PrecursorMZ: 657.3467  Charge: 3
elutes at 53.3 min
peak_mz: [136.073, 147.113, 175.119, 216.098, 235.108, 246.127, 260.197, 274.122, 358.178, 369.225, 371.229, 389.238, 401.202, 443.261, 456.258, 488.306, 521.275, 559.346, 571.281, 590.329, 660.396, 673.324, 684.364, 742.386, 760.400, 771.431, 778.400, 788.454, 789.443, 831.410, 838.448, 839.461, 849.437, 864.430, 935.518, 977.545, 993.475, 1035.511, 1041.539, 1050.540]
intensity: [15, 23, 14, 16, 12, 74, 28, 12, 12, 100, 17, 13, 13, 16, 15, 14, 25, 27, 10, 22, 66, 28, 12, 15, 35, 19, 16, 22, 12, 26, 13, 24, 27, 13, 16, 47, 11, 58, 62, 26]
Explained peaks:
147.113,y1
260.197,y2
389.238,y3
488.306,y4
559.346,y5
660.396,y6
788.454,y7
935.518,y8
1050.540,y9
443.261,b4
590.329,b5
778.400,b7
849.437,b8
1035.511,b10
371.229,y3-H2O
771.431,y7-NH3
760.400,b7-H2O
216.098,internal-SQ
235.108,internal-FS
401.202,internal-TAVE
Best hit: KSQVFSTAADFQTAVEIK
Estimated confidence: 0.99
Other possibilities: none found
Modified residues: none; Chemical formula: C88H140N22O29; Monoisotopic mass: 1969.0157 Da; Precursor error: +1.3 ppm; Intensity explained: 47%; Bonds covered: 13 of 17; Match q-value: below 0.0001; Residues the ladder does not order: K1-V4, S6-T7
Probably co-isolated: C(+57.02)LPLM(+15.99)LSDPPR, charge 2, m/z 657.83; its peaks: y1 175.119, b2 274.122, y3 369.225, y5 571.281, y6 684.364, b7 831.410, y9 1041.539

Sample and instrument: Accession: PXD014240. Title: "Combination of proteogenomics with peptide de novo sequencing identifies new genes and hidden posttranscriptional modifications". Species sampled: Sordaria macrospora. Recorded for this sample: strain: R19027 (wild type); genotype: wild type; genome: PRJNA391581; material: mycelium; time: 7 days; medium: BMM liquid medium; method: trypsin digestion, pH 8. Protease: trypsin.